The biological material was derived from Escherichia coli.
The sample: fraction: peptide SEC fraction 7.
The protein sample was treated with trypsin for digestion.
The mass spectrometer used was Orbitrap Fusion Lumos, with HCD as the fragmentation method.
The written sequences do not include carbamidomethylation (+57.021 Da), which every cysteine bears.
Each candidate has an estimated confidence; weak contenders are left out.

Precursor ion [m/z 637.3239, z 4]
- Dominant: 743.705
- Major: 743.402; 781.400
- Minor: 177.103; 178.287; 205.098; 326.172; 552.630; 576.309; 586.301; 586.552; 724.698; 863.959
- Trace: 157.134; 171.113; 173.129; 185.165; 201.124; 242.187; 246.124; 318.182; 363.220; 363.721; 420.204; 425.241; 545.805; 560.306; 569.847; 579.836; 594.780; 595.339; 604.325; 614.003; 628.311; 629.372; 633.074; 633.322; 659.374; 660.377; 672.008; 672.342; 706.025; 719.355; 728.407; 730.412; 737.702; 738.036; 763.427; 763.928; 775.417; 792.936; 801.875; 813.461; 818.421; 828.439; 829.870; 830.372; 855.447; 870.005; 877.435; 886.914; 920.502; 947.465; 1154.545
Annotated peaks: 420.204 (y3); 604.325 (y5); 719.355 (y6); 818.421 (y7); 947.465 (y8); 724.698 (y20+++); 743.705 (y21+++); 781.400 (y22+++); 586.301 (y22++++); 205.098 (b2); 318.182 (b3); 672.008 (b20+++); 177.103 (a2); 633.074 (prec-NH3++++); 171.113 (IG internal); 173.129 (IS-CO internal); 201.124 (IS internal); 586.552 (y22++++ isotope); 633.322 (prec-NH3++++ isotope); 672.342 (b20+++ isotope)
Interpretation: GFIGGTSDRPAPISDKEVDAIMNR [0.90]
Chemical formula: C108H176N32O37S; Calculated mass: 2545.2595 Da; Precursor mass error: +2.7 ppm; Bonds covered: 9 of 23; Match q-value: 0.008; Source protein: Transcription termination/antitermination protein NusG (nusG, P0AFG1); Position in protein: 91-114; Neutral mass: 2545.266 Da; Order taken from the database: G1-F2, G5-K16, M22-R24